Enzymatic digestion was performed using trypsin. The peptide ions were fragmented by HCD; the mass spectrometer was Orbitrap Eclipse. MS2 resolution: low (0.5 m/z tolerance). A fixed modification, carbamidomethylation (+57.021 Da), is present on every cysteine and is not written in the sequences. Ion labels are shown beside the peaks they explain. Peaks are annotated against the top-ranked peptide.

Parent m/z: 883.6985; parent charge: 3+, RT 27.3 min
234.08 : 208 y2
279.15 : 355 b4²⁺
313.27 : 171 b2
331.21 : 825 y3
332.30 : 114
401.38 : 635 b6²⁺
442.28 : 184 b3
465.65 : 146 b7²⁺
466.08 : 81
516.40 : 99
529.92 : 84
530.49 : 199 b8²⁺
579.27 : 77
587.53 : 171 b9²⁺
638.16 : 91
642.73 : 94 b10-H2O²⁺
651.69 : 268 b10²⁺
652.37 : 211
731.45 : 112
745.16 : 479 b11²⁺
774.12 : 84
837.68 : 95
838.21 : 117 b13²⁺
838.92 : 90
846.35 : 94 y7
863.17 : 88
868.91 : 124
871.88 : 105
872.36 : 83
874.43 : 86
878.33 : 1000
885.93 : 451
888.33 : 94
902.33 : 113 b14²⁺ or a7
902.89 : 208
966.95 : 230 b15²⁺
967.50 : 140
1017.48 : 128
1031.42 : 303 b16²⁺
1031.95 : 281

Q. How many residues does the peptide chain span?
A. Length: 21 residues.

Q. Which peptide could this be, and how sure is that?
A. RREDEDEENEWGEEEEEQPSK (confident)

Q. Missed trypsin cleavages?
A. Missed cleavage count: 2; located after R1 and R2.

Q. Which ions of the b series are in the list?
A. b2, b3, b4, b6, b7, b8, b9, b10, b11, b13, b15 and b16.

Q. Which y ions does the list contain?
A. y2, y3 and y7.